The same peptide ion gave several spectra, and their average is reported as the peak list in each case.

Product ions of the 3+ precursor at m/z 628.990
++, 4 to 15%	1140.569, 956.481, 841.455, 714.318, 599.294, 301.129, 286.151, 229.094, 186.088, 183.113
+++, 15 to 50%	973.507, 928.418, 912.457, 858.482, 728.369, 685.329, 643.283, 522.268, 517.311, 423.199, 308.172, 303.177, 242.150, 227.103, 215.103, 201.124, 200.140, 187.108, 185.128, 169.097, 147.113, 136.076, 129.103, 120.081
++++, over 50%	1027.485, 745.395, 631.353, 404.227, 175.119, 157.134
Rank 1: VDGIHYQVDINNLTQR, 99%
Modified residues: none
Share of listed intensity explained: 65%
Backbone bonds with an ion: 11 of 15
Residues the ladder does not order: V1-D2, G3-H5, Q7-V8
Fragment matches: 175.119 (y1 +R) | 303.177 (y2 +Q) | 404.227 (y3 +T) | 517.311 (y4 +L) | 631.353 (y5 +N) | 745.395 (y6 +N) | 858.482 (y7 +I) | 973.507 (y8 +D) | 215.103 (b2 +VD) | 522.268 (b5 +GIH) | 685.329 (b6 +Y) | 912.457 (b8 +QV) | 1027.485 (b9 +D) | 1140.569 (b10 +I) | 286.151 (y2-NH3) | 728.369 (y6-NH3) | 841.455 (y7-NH3) | 956.481 (y8-NH3) | 187.108 (a2) | 229.094 (internal NN) | 301.129 (internal HY) | 308.172 (internal GIH) | 423.199 (internal DGIH) | 136.076 (imm Y)

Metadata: organism=Escherichia coli. The method of fragmentation was HCD.